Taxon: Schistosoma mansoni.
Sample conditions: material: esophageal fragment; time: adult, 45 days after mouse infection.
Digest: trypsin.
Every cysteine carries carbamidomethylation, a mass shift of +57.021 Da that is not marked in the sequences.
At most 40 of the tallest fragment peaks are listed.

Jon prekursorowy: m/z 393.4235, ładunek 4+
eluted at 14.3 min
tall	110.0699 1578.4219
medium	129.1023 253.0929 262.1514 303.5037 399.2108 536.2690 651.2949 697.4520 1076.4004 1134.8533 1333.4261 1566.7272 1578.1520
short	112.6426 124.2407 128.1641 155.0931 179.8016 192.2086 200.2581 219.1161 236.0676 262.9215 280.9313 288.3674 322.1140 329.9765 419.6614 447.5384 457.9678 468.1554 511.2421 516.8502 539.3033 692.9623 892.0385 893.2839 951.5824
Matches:
* LSDHQDSHDHHSR [very likely, 90%]
Modified residues: none
Molecular formula: C62H91N25O24
Monoisotopic mass: 1569.6669 Da
Precursor error: -1.3 ppm
Explained intensity: 31%
Backbone bonds with an ion: 4 of 12
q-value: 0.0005
Protein: Tropomyosin, putative (G4LV43)
Location: 71-83
Annotated peaks: immonium H 110.0699; y4+ 536.2690; y3+ 399.2108; y2+ 262.1514; y5+ 651.2949